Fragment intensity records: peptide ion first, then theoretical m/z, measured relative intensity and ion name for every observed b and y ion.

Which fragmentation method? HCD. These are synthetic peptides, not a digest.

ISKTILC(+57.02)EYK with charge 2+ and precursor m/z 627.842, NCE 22
147.11/150 = y(1)+
201.12/120 = b(2)+
310.18/340 = y(2)+
329.22/220 = b(3)+
430.27/150 = b(4)+
527.78/989 = y(8)++
543.35/150 = b(5)+
571.30/999 = y(9)++
599.25/320 = y(4)+
656.43/140 = b(6)+
712.33/360 = y(5)+
825.42/260 = y(6)+
926.47/839 = y(7)+
945.51/220 = b(8)+
1054.56/170 = y(8)+
1108.57/150 = b(9)+
1141.59/80 = y(9)+

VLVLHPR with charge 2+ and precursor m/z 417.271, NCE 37
175.12/849 = y(1)+
213.16/589 = b(2)+
261.66/50 = y(4)++
272.17/639 = y(2)+
312.23/40 = b(3)+
409.23/380 = y(3)+
522.31/749 = y(4)+
621.38/999 = y(5)+
734.47/240 = y(6)+

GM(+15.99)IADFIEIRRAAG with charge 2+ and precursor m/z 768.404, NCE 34
147.08/20 = y(2)+
205.06/10 = b(2)+
374.21/60 = y(4)+
443.27/30 = y(8)++
516.80/999 = y(9)++
530.32/10 = y(5)+
574.31/70 = y(10)++
643.40/80 = y(6)+
695.37/10 = b(12)++
772.44/30 = y(7)+
885.53/20 = y(8)+
1032.59/20 = y(9)+
1147.62/30 = y(10)+

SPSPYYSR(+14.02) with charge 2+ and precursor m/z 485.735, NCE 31
185.09/460 = b(2)+
189.13/120 = y(1)+
272.12/150 = b(3)+
276.17/50 = y(2)+
350.18/549 = y(5)++
393.69/90 = y(6)++
439.23/250 = y(3)+
442.22/80 = y(7)++
602.29/300 = y(4)+
699.35/999 = y(5)+
782.34/20 = b(7)+
786.38/539 = y(6)+
883.43/30 = y(7)+

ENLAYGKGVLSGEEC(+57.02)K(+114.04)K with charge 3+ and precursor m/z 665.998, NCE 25
147.11/20 = y(1)+
244.09/260 = b(2)+
357.18/649 = b(3)+
428.21/999 = b(4)+
432.70/20 = y(6)++
476.21/70 = y(7)++
532.76/50 = y(8)++
549.28/40 = y(3)+
591.28/639 = b(5)+
648.30/50 = b(6)+
678.32/50 = y(4)+
703.36/170 = y(12)++
776.39/20 = b(7)+
784.89/270 = y(13)++
807.37/20 = y(5)+
820.41/290 = y(14)++
864.39/90 = y(6)+
876.95/140 = y(15)++
932.48/30 = b(9)+
951.42/150 = y(7)+
1064.50/40 = y(8)+
1220.59/20 = y(10)+

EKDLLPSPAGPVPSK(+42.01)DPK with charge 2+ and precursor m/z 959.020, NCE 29
147.11/20 = y(1)+
244.17/310 = y(2)+
258.14/60 = b(2)+
373.17/90 = b(3)+
486.26/130 = b(4)+
599.34/190 = b(5)+
659.85/30 = y(13)++
713.38/250 = y(6)+
783.42/30 = b(7)+
909.50/30 = y(8)+
966.53/100 = y(9)+
1134.62/210 = y(11)+
1204.66/60 = b(12)+
1318.70/999 = y(13)+
1673.87/110 = b(16)+

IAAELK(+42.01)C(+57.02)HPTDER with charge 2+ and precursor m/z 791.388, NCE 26
175.12/70 = y(1)+
304.16/999 = y(2)+
385.21/210 = b(4)+
599.29/280 = y(9)++
617.29/769 = y(5)+
663.81/260 = y(10)++
668.40/100 = b(6)+
699.33/729 = y(11)++
734.85/270 = y(12)++
754.35/400 = y(6)+
828.43/90 = b(7)+
914.38/549 = y(7)+
965.49/400 = b(8)+
1084.48/390 = y(8)+
1197.57/230 = y(9)+
1278.61/679 = b(11)+

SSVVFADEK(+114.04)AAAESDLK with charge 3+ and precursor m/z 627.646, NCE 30
147.11/120 = y(1)+
175.07/210 = b(2)+
260.20/300 = y(2)+
274.14/350 = b(3)+
373.21/170 = b(4)+
375.22/50 = y(3)+
462.26/200 = y(4)+
520.28/10 = b(5)+
523.78/120 = y(9)++
588.30/100 = y(10)++
591.30/220 = y(5)+
645.82/160 = b(12)++
662.34/440 = y(6)+
681.33/280 = y(12)++
706.34/30 = b(7)+
733.37/569 = y(7)+
754.86/679 = y(13)++
804.41/999 = y(8)+
853.93/90 = y(15)++
1046.55/140 = y(9)+
1175.59/80 = y(10)+
1290.63/100 = b(12)+
1361.65/80 = y(12)+
1508.72/10 = y(13)+